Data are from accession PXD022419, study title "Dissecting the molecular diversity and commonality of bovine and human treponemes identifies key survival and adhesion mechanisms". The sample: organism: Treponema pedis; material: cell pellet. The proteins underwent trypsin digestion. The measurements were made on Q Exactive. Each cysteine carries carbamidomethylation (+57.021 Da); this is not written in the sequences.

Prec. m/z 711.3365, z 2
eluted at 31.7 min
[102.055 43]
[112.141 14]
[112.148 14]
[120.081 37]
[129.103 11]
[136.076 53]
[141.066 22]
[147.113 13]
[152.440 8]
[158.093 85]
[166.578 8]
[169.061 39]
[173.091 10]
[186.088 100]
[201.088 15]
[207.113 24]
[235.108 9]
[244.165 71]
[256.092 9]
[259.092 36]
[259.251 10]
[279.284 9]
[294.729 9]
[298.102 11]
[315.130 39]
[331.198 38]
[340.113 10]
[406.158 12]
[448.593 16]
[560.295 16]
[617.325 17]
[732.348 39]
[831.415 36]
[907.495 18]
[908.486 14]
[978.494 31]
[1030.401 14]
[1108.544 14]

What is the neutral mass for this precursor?
First m/z − 1.00728, then × 2: 1420.658 Da.

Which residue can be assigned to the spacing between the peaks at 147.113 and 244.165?
The step is 97.052; proline (P) has residue mass 97.053 and matches it.

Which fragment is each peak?
mz,ion
186.088,b2
158.093,a2
244.165,y2
102.055,immonium E
169.061,b2-NH3
315.130,b3
732.348,y7
331.198,y3
120.081,immonium F
259.092,int EE
831.415,y8
978.494,y9
617.325,y6
201.088,int AE
147.113,y1
406.158,int EEF
129.103,y1-H2O
298.102,b3-NH3
173.091,int TA

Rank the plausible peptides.
- NAEEFVDNTASPK [0.90]

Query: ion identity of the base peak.
m/z 186.088 corresponds to b2, i.e. the first 2 residues (NA), charge 1+.

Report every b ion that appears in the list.
b2 and b3.

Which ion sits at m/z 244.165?
The peak at m/z 244.165 is y2: the last 2 residues (PK), charge 1+.